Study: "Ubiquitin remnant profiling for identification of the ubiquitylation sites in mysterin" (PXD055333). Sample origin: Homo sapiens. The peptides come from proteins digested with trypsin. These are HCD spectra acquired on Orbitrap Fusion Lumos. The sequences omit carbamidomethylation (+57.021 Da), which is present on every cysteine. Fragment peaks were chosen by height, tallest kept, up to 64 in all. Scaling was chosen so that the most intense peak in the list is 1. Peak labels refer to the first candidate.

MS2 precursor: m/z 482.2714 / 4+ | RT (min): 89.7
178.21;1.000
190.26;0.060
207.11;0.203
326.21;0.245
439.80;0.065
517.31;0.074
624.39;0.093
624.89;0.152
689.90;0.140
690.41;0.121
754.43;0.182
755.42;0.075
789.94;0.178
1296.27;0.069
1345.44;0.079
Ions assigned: 517.31 (y8++) | 624.39 (y10++) | 689.90 (y11++) | 754.43 (y12++) | 789.94 (y13++) | 207.11 (a2+)
ID: SFIAEMTIYIKQLGRR (probable)
Chemical formula: C87H144N24O23S | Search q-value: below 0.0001 | Source protein: ATP-dependent RNA helicase A (DHX9, Q08211) | Residues: 210-225 | Species: Homo sapiens | Measured neutral mass: 1925.056 Da | Residues the ladder does not order: S1-I3, T7-I8, Y9-R16